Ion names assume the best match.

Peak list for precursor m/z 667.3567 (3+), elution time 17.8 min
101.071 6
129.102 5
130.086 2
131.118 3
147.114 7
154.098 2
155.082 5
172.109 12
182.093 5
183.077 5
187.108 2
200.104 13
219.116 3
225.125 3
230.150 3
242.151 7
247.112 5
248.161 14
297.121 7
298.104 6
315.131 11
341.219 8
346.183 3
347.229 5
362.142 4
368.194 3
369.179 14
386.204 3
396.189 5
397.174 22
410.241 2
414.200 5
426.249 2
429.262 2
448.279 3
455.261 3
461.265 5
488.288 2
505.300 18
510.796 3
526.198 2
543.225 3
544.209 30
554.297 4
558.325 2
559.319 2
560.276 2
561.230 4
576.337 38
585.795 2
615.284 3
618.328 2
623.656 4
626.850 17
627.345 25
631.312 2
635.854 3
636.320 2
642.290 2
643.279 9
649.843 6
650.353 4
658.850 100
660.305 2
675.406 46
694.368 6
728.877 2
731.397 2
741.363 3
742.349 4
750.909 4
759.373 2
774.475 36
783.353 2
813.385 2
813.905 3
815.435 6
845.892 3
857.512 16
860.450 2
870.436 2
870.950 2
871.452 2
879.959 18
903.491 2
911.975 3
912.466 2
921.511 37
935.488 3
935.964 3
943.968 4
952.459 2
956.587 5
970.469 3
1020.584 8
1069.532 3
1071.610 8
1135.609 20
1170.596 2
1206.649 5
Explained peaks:
101.071	immonium Q
129.102	y(1)-H2O
130.086	y(1)-NH3
147.114	y(1)
225.125	b(2)-NH3
242.151	b(2)
488.288	y(6)
559.319	y(7)
694.368	y(15)^2+
731.397	y(9)
750.909	y(16)^2+
813.905	b(16)^2+
815.435	y(17)^2+
860.450	y(10)
870.950	y(18)-H2O^2+
871.452	y(18)-NH3^2+
879.959	y(18)^2+
943.968	y(19)^2+
What it could be: {"LQEELGNRTVEATAGGGAVK": "highly likely"}
Modified residues: none
Calculated monoisotopic mass: 1999.0334 Da
Matched intensity: 11%
Cleavages seen: 11 of 19
From protein: Nucleoid-associated protein SAMN02745219_02096 (SAMN02745219_02096, A0A1M6HTV7)
Precursor neutral mass: 1999.048 Da
Another precursor seems to contribute: QADVM[+15.9949]VVAGTVTK [z=2] - b(2) 200.104, y(2) 248.161, b(3) 315.131, y(3) 347.229, b(4) 414.200, y(4) 448.279, y(5) 505.300, y(6) 576.337, b(6) 660.305, y(7) 675.406, b(7) 759.373, y(8) 774.475, y(9) 921.511, y(10) 1020.584, y(11) 1135.609, y(12) 1206.649

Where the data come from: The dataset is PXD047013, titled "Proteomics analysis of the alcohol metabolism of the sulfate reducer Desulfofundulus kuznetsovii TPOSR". The sample under study is from Desulfofundulus sp. TPOSR. Conditions of this sample: strain: TPOSR (DSM 110707); genome: GCF_011393055.1; material: cells; treatment: lactate (20 mM) as electron donor; time: mid-exponential phase. Proteolysis was carried out with trypsin. These are HCD spectra acquired on Orbitrap Exploris 480.